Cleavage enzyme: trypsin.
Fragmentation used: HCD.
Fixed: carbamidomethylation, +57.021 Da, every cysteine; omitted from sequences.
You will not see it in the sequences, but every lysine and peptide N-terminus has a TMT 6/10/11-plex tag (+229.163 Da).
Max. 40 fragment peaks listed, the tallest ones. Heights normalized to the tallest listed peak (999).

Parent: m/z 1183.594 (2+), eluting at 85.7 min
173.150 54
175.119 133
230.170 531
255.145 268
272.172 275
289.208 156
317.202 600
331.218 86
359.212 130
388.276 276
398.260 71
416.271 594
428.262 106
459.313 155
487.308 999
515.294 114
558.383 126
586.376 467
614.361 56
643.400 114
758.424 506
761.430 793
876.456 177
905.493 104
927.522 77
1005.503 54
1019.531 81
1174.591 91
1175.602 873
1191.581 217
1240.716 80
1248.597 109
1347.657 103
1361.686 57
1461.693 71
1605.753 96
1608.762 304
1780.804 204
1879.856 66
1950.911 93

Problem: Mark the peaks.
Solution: 175.119 y1 +R, 272.172 y2 +P, 428.262 y4 +GV, 515.294 y5 +S, 614.361 y6 +V, 761.430 y7 +F, 876.456 y8 +D, 1005.503 y9 +E, 1175.602 y11 +GI, 1347.657 y13 +GD, 1461.693 y14 +N, 1608.762 y15 +F, 1780.804 y17 +GD, 1950.911 y19 +AV, 317.202 b1 +S, 416.271 b2 +V, 487.308 b3 +A, 586.376 b4 +V, 643.400 b5 +G, 758.424 b6 +D, 905.493 b7 +F, 1019.531 b8 +N, 1191.581 b10 +GD, 1248.597 b11 +G, 1361.686 b12 +I, 1605.753 b14 +ED, 255.145 y2-NH3, 398.260 b2-H2O, 289.208 a1, 388.276 a2, 459.313 a3, 558.383 a4, 1174.591 p-H2O++, 230.170 intact tag

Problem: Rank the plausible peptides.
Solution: SVAVGDFNGDGIEDFVSGVPR, very high

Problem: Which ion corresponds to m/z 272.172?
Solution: What appears at m/z 272.172 is y2, namely the last 2 residues (PR), charge 1+.